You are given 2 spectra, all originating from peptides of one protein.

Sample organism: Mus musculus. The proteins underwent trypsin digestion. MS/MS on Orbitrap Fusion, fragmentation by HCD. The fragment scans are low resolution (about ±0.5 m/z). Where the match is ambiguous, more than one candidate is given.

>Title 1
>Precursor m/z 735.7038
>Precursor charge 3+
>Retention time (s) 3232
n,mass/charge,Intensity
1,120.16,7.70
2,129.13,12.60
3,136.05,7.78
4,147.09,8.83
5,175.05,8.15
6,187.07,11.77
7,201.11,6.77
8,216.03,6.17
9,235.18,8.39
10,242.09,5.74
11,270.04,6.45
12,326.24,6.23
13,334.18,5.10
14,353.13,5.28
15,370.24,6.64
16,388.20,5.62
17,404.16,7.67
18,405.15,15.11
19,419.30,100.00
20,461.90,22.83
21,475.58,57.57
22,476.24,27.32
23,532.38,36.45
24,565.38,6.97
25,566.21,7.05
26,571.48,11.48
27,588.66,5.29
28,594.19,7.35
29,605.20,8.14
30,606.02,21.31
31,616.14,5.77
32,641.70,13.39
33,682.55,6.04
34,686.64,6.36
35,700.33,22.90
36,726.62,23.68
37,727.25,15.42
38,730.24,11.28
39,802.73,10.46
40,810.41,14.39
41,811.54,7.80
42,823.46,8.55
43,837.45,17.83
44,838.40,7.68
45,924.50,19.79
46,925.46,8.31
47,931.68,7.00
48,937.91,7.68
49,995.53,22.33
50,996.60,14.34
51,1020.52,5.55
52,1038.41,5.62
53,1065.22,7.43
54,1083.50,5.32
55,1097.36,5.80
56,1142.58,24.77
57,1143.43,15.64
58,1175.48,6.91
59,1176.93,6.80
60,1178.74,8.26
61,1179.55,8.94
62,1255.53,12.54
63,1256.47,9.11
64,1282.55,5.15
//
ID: IRVSDEHLLFATCSNDGTVK (very strong, 99%)
Assigned peaks: {"y1": 147.09, "y8": 823.46, "y9": 924.50, "y10": 995.53, "y11": 1142.58, "y12": 1255.53, "b5": 571.48, "b6": 700.33, "b7": 837.45, "b7^2": 419.30, "b8^2": 475.58, "b9^2": 532.38, "b10^2": 606.02, "b11^2": 641.70, "b12^3": 461.90, "y1-H2O": 129.13, "imm. F": 120.16, "b7 isotope": 838.40, "y9 isotope": 925.46, "y10 isotope": 996.60, "y11 isotope": 1143.43, "y12 isotope": 1256.47}

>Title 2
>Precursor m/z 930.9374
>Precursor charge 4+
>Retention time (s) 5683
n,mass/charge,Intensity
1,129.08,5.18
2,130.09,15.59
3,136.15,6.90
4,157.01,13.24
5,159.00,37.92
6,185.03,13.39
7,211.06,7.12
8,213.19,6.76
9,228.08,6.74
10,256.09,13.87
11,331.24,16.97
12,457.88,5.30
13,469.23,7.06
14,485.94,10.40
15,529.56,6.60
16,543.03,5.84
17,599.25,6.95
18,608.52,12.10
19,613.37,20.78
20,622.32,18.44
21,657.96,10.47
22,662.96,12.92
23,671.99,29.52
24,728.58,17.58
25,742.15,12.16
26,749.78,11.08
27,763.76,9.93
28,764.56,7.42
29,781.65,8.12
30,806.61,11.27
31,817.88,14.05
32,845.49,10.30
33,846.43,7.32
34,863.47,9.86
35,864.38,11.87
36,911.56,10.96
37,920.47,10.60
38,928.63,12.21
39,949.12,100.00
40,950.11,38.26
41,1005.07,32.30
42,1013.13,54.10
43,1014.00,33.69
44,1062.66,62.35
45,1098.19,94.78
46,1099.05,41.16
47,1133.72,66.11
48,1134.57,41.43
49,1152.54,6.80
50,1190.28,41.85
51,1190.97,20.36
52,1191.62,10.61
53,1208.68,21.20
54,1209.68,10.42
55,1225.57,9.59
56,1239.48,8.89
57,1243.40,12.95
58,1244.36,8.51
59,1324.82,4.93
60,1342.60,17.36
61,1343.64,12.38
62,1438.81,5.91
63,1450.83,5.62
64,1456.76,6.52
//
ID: LSMHPLYQSWVIAAVQGNNEVSMWDMETGDRR (very strong, 99%)
Assigned peaks: {"y2": 331.24, "y7": 864.38, "y12^2": 742.15, "y13^2": 806.61, "y14^2": 863.47, "y15^2": 920.47, "y16^2": 949.12, "y17^2": 1013.13, "y18^2": 1062.66, "y19^2": 1098.19, "y20^2": 1133.72, "y21^2": 1190.28, "y22^2": 1239.48, "b4": 469.23, "b8^2": 485.94, "b9^2": 529.56, "b10": 1243.40, "b10^2": 622.32, "b11": 1342.60, "b11^2": 671.99, "b12^2": 728.58, "b13^2": 763.76, "b10-H2O": 1225.57, "b12-NH3": 1438.81, "imm. Y": 136.15, "imm. W": 159.00, "b10 isotope": 1244.36, "b11 isotope": 1343.64}

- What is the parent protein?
  Phosphoinositide 3-kinase regulatory subunit 4 (Pik3r4, Q8VD65).

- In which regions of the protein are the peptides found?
  IRVSDEHLLFATCSNDGTVK (999-1018), LSMHPLYQSWVIAAVQGNNEVSMWDMETGDRR (1190-1221).

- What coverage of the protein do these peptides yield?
  Residues covered: 52; residues in the protein: 1358; coverage: 4%.